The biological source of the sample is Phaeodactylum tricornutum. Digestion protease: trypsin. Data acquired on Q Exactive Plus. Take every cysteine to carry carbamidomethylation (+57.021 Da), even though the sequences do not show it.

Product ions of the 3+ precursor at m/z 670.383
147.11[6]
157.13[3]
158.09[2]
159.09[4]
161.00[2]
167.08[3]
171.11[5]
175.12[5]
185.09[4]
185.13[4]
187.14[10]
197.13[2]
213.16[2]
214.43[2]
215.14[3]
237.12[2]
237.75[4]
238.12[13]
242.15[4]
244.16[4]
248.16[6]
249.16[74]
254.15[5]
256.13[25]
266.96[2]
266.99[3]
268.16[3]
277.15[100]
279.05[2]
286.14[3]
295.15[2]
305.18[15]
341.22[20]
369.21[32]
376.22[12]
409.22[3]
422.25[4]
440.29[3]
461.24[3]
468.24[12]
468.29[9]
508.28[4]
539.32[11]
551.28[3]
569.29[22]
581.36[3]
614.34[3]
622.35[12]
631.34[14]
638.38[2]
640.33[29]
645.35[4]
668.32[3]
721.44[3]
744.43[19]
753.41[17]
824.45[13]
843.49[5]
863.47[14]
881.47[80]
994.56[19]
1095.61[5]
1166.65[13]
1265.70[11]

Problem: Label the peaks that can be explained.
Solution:
147.11: y1
248.16: y2
305.18: y3
468.24: y4
569.29: y5
640.33: y6
753.41: y7
824.45: y8
881.47: y9
994.56: y10
1095.61: y11
1166.65: y12
1265.70: y13
277.15: b2
376.22: b3
631.34: b6
744.43: b7
843.49: b8
551.28: y5-18
863.47: y9-18
249.16: a2
157.13: AI-28 internal
167.08: PS-18 internal
171.11: VA internal
185.09: PS internal
185.13: AI internal
197.13: VP internal
213.16: IV internal
238.12: PSA-18 internal
242.15: LGA internal
256.13: PSA internal
369.21: PSAI internal
539.32: PSAIVA internal

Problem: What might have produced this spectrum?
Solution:
  IYVPSAIVATLGALATYGTK	99%

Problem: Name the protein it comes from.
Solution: 3-oxo-5-alpha-steroid 4-dehydrogenase C-terminal domain-containing protein (PTTT1_LOCUS8830, A0A8J9T772), residues 69 to 88.

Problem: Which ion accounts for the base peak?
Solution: m/z 277.15 is identified as b2, representing the first 2 residues (IY), charge 1+.

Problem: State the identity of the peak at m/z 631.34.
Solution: The ion observed at m/z 631.34 is b6. It represents the first 6 residues (IYVPSA), charge 1+.

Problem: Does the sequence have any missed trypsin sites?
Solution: Zero.